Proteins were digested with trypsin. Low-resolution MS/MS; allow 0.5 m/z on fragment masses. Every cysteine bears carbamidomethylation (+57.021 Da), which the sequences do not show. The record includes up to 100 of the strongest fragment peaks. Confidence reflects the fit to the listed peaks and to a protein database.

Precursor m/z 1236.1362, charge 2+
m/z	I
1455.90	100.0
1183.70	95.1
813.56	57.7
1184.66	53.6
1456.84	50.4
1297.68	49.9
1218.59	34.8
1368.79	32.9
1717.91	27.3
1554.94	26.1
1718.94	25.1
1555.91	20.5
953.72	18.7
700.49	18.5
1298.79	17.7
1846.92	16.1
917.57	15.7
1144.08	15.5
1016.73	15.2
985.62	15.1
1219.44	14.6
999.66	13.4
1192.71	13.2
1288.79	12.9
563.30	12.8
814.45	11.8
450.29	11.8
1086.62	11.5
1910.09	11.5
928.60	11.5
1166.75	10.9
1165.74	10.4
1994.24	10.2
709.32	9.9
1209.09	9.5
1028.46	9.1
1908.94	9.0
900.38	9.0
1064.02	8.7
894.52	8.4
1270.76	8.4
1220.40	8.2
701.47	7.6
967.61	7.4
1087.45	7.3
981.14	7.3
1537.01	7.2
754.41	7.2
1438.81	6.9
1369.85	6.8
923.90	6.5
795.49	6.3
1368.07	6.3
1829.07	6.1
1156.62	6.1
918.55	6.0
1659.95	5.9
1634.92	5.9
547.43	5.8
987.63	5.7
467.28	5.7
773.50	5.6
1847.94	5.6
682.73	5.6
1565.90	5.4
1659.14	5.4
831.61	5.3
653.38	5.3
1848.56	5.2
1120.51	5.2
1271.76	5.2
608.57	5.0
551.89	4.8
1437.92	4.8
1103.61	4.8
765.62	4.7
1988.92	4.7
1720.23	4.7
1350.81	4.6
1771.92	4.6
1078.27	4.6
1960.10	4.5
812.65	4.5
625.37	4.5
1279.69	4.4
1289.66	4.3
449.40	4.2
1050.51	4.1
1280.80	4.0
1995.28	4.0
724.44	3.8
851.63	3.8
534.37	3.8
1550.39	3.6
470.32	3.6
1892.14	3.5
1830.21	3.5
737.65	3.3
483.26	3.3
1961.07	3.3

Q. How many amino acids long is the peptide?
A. Length: 23 residues.

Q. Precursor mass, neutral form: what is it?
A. It comes to 2470.258 Da, via (m/z − 1.00728) × 2.

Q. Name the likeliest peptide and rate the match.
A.
1) GQNVLLEYVSANPTGDLHIGHAR[Label:13C(6)15N(4)] (prob. 99%)

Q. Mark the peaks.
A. y4 450.29; y5 563.30; y6 700.49; y7 813.56; y8 928.60; y9 985.62; y11 1183.70; y12 1297.68; y13 1368.79; y14 1455.90; y15 1554.94; y16 1717.91; y17 1846.92; y18 1960.10; b6 625.37; b7 754.41; b8 917.57; b9 1016.73; b10 1103.61; b12 1288.79; b17 1771.92; b18 1908.94; y7-H2O 795.49; y9-H2O 967.61; y11-H2O 1165.74; y11-NH3 1166.75; y12-H2O 1279.69; y13-H2O 1350.81; y14-H2O 1437.92; y14-NH3 1438.81; y15-H2O 1537.01; y17-H2O 1829.07; b6-NH3 608.57; b9-NH3 999.66; b11-H2O 1156.62; b12-H2O 1270.76; b18-NH3 1892.14; y10 or b10-NH3 1086.62; b22^2 or y21^2 1144.08; y6 13C 701.47; y7 13C 814.45; b8 13C 918.55; y11 13C 1184.66; b12 13C 1289.66; y12 13C 1298.79; y13 13C 1369.85; y14 13C 1456.84; y15 13C 1555.91; y16 13C 1718.94; y17-H2O 13C 1830.21; y17 13C 1847.94; b18 13C 1910.09; y18 13C 1961.07

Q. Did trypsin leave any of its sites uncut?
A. No.

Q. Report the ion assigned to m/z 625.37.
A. The ion at m/z 625.37 is b6, corresponding to the first 6 residues (GQNVLL), charge 1+.

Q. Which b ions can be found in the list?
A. b6, b7, b8, b9, b10, b12, b17 and b18.

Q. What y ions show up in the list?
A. y4, y5, y6, y7, y8, y9, y11, y12, y13, y14, y15, y16, y17 and y18.